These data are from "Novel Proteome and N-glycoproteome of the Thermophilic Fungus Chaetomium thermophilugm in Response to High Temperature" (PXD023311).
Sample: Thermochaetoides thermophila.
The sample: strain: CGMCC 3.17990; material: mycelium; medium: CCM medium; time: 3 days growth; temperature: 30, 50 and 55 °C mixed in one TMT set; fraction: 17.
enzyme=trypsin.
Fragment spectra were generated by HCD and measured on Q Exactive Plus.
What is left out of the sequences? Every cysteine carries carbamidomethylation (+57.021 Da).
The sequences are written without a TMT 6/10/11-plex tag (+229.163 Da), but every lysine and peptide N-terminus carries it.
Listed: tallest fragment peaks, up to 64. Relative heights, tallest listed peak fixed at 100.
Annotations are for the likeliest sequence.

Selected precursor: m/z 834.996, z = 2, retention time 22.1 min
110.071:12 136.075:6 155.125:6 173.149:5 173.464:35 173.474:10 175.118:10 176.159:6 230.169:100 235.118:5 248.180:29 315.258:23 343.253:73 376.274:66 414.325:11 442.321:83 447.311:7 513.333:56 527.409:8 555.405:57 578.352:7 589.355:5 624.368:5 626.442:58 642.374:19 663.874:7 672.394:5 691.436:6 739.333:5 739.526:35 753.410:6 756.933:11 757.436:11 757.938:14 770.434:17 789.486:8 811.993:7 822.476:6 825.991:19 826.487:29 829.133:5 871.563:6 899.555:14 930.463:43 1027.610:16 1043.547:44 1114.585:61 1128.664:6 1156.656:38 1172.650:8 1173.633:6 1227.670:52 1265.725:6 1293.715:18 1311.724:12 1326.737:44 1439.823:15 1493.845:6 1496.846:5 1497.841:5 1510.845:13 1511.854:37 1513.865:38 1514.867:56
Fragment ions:
376.274 → y1
513.333 → y2
642.374 → y3
770.434 → y4
930.463 → y5
1043.547 → y6
1114.585 → y7
1227.670 → y8
1326.737 → y9
663.874 → y9++
343.253 → b1
442.321 → b2
555.405 → b3
626.442 → b4
739.526 → b5
899.555 → b6
1027.610 → b7
1156.656 → b8
1293.715 → b9
624.368 → y3-H2O
753.410 → y4-NH3
315.258 → a1
414.325 → a2
527.409 → a3
871.563 → a6
1128.664 → a8
1265.725 → a9
825.991 → precursor-H2O++
826.487 → precursor-NH3++
110.071 → H immonium
230.169 → tag ion
Sequences that fit:
- LVIALCQEHK	near certain, 99%
Modified residues: only the fixed ones
Elemental formula: C69[13C]8H131N17[15N]2O19S
Calculated mass: 1667.9798 Da
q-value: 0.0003
Protein: 40S ribosomal protein S12 (CTHT_0070080, G0SHH9)
Position in protein: 76-85
Species: Chaetomium thermophilum
Precursor neutral mass: 1667.977 Da
Stretches of unproven order: none